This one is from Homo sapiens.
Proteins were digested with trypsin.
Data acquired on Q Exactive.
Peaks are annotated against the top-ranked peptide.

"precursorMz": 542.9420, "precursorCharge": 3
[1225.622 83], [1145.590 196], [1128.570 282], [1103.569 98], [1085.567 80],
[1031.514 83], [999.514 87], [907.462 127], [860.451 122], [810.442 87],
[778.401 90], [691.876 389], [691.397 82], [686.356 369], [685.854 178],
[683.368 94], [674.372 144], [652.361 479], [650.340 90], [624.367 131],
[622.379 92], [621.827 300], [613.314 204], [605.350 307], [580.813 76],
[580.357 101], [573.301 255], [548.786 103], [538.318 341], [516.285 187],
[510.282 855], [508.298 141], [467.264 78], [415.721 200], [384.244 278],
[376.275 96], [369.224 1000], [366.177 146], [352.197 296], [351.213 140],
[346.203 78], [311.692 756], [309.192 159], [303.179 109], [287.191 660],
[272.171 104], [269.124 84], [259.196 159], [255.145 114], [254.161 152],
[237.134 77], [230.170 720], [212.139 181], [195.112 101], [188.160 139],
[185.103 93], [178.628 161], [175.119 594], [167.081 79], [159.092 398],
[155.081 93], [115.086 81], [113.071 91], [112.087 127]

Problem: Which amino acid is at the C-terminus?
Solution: Arginine, symbol R.

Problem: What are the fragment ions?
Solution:
175.119,y1
272.171,y2
369.224,y3
622.379,y5
311.692,y5^2
287.191,b1
384.244,b2
538.318,b4
652.361,b5
254.161,y2-H2O
255.145,y2-NH3
351.213,y3-H2O
352.197,y3-NH3
508.298,y4-NH3
605.350,y5-NH3
303.179,y5-NH3^2
691.397,y6-H3PO4
346.203,y6-H3PO4^2
1145.590,y10-H3PO4
573.301,y10-H3PO4^2
621.827,y11-H3PO4^2
907.462,b7-H3PO4
580.813,b9-H3PO4^2
259.196,a1
624.367,a5
510.282,p-H3PO4^3
155.081,int(PG)
195.112,int(PP)
269.124,int(PGN)
366.177,int(PPGN)
112.087,immonium R-NH3
159.092,immonium W
230.170,tag ion

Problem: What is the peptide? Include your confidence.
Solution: [+229.1629]-GPPGNWS[+79.9663]PRPPR (confident)

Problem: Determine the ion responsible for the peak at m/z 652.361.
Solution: The annotation at m/z 652.361 is b5, which stands for the first 5 residues (GPPGN), charge 1+.